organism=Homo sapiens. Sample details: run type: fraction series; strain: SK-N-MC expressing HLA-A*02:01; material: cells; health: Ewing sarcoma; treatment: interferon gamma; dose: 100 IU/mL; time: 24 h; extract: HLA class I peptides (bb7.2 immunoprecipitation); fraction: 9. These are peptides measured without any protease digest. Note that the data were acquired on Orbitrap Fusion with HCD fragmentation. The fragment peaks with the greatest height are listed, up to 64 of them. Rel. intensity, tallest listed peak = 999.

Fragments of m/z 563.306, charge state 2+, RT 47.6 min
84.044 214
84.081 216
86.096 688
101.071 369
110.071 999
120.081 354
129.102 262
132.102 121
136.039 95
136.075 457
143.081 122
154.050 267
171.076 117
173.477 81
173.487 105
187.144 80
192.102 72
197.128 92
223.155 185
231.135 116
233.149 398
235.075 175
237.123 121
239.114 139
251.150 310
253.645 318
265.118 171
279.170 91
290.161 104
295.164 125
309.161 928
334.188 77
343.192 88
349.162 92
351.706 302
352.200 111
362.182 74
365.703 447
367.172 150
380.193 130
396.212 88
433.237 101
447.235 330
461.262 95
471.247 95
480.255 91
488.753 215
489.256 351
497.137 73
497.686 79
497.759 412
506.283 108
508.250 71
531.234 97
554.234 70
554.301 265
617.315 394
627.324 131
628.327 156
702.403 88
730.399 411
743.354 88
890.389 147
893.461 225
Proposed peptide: HLTHQIYTL
How sure: high, 99%
Modifications: none
Elemental formula: C52H80N14O14
Bonds covered: 7 of 8
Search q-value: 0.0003
Neutral mass: 1124.597 Da
What each peak is: {"132.10": "y1", "233.15": "y2", "396.21": "y3", "251.15": "b2", "352.20": "b3", "489.26": "b4", "617.32": "b5", "309.16": "b5++", "730.40": "b6", "365.70": "b6++", "893.46": "b7", "447.24": "b7++", "497.76": "b8++", "334.19": "b3-H2O", "471.25": "b4-H2O", "488.75": "b8-H2O++", "223.16": "a2", "461.26": "a4", "702.40": "a6", "554.30": "parent-H2O++", "237.12": "int. YT-CO", "239.11": "int. TH", "265.12": "int. YT", "349.16": "int. THQ-H2O", "367.17": "int. THQ", "480.26": "int. LTHQ", "84.04": "Imm-Q-NH3", "86.10": "Imm-L/I", "101.07": "Imm-Q", "110.07": "Imm-H", "136.08": "Imm-Y"}